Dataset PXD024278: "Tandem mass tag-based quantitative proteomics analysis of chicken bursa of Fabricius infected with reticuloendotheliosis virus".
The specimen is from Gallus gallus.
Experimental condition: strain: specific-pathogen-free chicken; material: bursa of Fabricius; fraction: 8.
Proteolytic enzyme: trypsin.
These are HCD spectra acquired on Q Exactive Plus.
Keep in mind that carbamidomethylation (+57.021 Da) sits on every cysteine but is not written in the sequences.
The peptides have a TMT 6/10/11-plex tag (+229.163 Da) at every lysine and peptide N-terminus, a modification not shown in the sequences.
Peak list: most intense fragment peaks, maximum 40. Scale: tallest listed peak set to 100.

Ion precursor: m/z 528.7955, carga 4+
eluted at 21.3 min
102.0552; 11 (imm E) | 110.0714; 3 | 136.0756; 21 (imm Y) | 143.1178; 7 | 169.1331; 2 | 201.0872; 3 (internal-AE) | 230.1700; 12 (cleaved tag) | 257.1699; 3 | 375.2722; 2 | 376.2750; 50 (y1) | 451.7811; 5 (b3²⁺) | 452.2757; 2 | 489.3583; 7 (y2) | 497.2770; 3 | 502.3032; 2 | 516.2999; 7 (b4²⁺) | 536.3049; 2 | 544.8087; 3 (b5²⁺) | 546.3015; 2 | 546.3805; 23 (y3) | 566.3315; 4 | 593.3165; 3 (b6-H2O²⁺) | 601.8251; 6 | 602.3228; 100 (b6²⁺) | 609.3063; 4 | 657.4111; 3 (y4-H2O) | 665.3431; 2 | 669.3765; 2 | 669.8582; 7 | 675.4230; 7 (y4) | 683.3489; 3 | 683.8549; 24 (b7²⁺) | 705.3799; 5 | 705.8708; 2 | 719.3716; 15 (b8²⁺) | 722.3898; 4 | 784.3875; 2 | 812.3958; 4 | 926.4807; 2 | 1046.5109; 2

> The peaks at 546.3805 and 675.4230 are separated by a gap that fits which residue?
The spacing comes out at 129.0425. That corresponds to glutamate (E), residue mass 129.0426.

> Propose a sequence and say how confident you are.
KWEEGDYAEGLK
Confidence: near certain